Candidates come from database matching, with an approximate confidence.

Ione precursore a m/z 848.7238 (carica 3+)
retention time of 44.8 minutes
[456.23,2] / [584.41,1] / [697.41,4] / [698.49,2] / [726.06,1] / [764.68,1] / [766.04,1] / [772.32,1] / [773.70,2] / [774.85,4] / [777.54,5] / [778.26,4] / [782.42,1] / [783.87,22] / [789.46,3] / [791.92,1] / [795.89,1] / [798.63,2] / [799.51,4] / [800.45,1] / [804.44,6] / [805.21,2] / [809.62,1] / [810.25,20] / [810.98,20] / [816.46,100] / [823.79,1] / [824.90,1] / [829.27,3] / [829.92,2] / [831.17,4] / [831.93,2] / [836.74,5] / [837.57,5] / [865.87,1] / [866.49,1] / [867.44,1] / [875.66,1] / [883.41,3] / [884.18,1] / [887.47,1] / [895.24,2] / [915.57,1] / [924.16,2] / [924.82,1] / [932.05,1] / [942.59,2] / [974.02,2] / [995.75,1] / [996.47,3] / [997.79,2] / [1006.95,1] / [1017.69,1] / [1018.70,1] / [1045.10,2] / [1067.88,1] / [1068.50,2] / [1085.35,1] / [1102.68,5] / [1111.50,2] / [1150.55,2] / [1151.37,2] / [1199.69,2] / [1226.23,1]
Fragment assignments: 816.46 (prec-H3PO4+++), 810.98 (y22+++), 1102.68 (y21-H3PO4++), 831.17 (b15++), 697.41 (y6), 774.85 (b14++), 829.27 (y15++), 883.41 (y8), 1150.55 (b22-H3PO4++), 1199.69 (b22++), 698.49 (y6 iso1)
Best candidate: NKS[Phospho]TSSAMGGS[Phospho]HQDLSVIQPIVK
Assignment confidence: 60%
Also possible: NKSTS[Phospho]SAMGGS[Phospho]HQDLSVIQPIVK (prob. 10%); NKST[Phospho]SSAMGGS[Phospho]HQDLSVIQPIVK (prob. 10%); NKS[Phospho]TSS[Phospho]AMGGSHQDLSVIQPIVK (prob. 10%)
These differ only in where the modification sits.

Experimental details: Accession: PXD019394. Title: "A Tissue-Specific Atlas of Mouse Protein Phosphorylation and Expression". Sample organism: Mus musculus. Conditions of this sample: run type: fraction series; material: testis; extract: phosphopeptides, SCX-IMAC enrichment; fraction: 8. The peptides result from digestion with trypsin. Acquired on LTQ Orbitrap with CID. Fragment masses are of low resolution, good to about 0.5 m/z.